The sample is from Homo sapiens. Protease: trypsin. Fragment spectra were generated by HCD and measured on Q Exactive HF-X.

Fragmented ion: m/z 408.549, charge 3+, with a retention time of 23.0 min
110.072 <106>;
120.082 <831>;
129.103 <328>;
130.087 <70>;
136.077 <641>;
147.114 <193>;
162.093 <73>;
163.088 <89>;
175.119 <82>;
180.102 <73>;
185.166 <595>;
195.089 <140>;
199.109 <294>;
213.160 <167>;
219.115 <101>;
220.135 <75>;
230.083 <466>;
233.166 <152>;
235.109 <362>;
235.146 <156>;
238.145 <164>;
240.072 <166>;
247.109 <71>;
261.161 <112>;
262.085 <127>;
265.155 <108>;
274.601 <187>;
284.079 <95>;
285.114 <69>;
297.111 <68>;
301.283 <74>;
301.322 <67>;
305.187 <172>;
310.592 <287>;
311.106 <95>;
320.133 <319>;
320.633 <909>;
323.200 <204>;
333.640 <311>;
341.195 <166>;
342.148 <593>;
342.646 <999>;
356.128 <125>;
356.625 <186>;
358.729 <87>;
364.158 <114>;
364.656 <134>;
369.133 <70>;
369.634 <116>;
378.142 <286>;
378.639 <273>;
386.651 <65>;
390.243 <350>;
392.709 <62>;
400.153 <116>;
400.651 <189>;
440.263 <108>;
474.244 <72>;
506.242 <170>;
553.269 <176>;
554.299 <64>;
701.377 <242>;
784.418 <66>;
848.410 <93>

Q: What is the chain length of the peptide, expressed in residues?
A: A total of 10 residues.

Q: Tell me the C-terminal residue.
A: It is lysine (K).

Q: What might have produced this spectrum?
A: LVYM(+15.99)FNVGHK
How sure: high, 99%

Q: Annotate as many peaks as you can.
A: 110.072 = imm(H), 120.082 = imm(F), 129.103 = y1-H2O, 130.087 = y1-NH3, 136.077 = imm(Y), 147.114 = y1, 185.166 = a2, 213.160 = b2, 341.195 = y3, 440.263 = y4, 474.244 = y8-CH4SO(2+), 506.242 = y8(2+), 701.377 = y6, 784.418 = y7-CH4SO, 848.410 = y7

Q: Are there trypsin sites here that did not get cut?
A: Zero missed sites.

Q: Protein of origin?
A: Laminin subunit alpha-4 (LAMA4, Q16363), residues 1529 to 1538.

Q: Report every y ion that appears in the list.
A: y1, y3, y4, y6, y7 and y8.